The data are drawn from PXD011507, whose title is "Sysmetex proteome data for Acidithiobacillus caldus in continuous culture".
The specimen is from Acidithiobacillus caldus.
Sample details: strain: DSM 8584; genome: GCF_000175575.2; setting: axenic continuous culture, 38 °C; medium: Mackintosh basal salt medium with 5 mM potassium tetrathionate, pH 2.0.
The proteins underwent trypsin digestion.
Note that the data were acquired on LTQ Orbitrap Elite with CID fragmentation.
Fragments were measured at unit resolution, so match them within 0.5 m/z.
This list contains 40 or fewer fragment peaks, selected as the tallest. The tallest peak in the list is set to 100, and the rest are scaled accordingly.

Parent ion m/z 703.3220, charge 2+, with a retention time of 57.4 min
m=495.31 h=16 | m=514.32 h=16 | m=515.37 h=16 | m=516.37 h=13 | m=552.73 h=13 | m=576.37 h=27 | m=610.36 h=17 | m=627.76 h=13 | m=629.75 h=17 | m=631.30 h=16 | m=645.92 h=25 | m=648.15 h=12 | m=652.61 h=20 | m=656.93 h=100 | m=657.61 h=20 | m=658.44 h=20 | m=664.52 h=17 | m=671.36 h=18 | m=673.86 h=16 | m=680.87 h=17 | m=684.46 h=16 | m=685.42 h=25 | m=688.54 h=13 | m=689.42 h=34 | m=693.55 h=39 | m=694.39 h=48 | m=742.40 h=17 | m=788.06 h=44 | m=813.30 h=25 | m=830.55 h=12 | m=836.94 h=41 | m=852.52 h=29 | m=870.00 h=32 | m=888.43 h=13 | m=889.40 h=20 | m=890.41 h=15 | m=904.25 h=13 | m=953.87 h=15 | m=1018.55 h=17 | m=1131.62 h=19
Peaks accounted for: 694.39 precursor-H2O(2+), 689.42 y6, 852.52 y7, 576.37 y5, 645.92 y10(2+), 495.31 y8(2+), 830.55 b6
Candidate: DWDHYLGWASR
How sure: almost certain, 99%
Competing matches: none
Modifications: none; Monoisotopic mass: 1404.6211 Da; Share of listed intensity explained: 21%; Cleavages seen: 5 of 10; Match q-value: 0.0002; Species: Acidithiobacillus caldus; Measured neutral mass: 1404.629 Da; Order not shown by the fragments: W2-D3, G7-R11